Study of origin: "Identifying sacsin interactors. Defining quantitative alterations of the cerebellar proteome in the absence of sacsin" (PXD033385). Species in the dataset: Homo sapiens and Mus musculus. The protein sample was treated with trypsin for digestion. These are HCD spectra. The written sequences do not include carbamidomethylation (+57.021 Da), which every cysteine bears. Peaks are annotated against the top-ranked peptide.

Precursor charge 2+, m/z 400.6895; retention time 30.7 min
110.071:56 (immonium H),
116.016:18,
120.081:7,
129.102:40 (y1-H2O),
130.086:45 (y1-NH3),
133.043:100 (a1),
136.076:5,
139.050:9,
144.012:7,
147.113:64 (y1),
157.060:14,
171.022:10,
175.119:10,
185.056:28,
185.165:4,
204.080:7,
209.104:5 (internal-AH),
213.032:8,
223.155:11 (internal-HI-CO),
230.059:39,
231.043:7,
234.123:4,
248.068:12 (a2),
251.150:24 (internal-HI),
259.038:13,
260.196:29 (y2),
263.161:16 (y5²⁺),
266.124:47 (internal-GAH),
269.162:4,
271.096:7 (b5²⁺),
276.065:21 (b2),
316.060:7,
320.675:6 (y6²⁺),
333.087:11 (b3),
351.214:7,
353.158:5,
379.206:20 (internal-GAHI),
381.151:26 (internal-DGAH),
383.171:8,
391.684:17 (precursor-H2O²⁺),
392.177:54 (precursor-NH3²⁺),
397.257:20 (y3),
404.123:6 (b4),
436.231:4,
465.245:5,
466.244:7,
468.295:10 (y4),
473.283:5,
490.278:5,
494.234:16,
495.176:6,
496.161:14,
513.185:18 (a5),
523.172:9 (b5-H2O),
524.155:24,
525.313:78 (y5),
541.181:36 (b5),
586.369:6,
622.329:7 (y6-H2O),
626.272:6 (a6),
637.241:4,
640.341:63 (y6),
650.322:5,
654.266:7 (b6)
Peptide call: CDGAHIK (99%)
Theoretical neutral mass: 799.3647 Da; Matched intensity: 73%; Protein: CDGSH iron-sulfur domain-containing protein 1 (Cisd1, Q91WS0); Residues: 83-89; Protein's organism: Mus musculus; Precursor neutral mass: 799.364 Da; Stretches of unproven order: none